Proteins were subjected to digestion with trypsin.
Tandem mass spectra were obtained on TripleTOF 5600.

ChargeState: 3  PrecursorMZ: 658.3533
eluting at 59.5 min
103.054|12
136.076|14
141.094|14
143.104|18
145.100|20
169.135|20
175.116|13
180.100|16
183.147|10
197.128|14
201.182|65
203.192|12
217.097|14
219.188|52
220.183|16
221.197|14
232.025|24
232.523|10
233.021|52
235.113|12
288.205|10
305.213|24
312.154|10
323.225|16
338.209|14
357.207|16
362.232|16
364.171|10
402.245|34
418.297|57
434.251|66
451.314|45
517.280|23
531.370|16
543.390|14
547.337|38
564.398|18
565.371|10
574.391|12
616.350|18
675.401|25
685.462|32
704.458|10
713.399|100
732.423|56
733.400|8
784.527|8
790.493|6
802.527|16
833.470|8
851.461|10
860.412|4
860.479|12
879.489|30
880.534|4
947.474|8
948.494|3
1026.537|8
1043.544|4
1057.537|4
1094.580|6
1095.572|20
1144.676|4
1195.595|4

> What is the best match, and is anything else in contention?
* (itraq8)-EIQGFFSFPVDNLR (99%)

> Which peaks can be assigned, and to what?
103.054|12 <n/a>
136.076|14 <n/a>
141.094|14 <n/a>
143.104|18 <n/a>
145.100|20 <n/a>
169.135|20 <n/a>
175.116|13 <y1>
180.100|16 <n/a>
183.147|10 <n/a>
197.128|14 <n/a>
201.182|65 <n/a>
203.192|12 <n/a>
217.097|14 <n/a>
219.188|52 <n/a>
220.183|16 <n/a>
221.197|14 <n/a>
232.025|24 <n/a>
232.523|10 <n/a>
233.021|52 <n/a>
235.113|12 <n/a>
288.205|10 <y2>
305.213|24 <whole tag>
312.154|10 <n/a>
323.225|16 <n/a>
338.209|14 <n/a>
357.207|16 <y6^2+>
362.232|16 <n/a>
364.171|10 <n/a>
402.245|34 <y3>
418.297|57 <n/a>
434.251|66 <b1>
451.314|45 <n/a>
517.280|23 <y4>
531.370|16 <n/a>
543.390|14 <n/a>
547.337|38 <b2>
564.398|18 <n/a>
565.371|10 <n/a>
574.391|12 <n/a>
616.350|18 <y5>
675.401|25 <b3>
685.462|32 <n/a>
704.458|10 <n/a>
713.399|100 <y6>
732.423|56 <b4>
733.400|8 <n/a>
784.527|8 <n/a>
790.493|6 <n/a>
802.527|16 <n/a>
833.470|8 <n/a>
851.461|10 <n/a>
860.412|4 <n/a>
860.479|12 <y7>
879.489|30 <b5>
880.534|4 <n/a>
947.474|8 <n/a>
948.494|3 <n/a>
1026.537|8 <b6>
1043.544|4 <n/a>
1057.537|4 <n/a>
1094.580|6 <y9>
1095.572|20 <b7-H2O>
1144.676|4 <n/a>
1195.595|4 <n/a>

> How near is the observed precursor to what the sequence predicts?
m/z (calc) = 658.3526; error = +1.0 ppm.

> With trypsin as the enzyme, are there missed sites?
Missed sites: 0.

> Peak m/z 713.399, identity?
The identity of the m/z 713.399 peak is y6: the last 6 residues (PVDNLR), charge 1+.

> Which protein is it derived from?
Phosphoribosyl pyrophosphate synthase-associated protein 1 (PRPSAP1, Q14558), residues 139 to 152.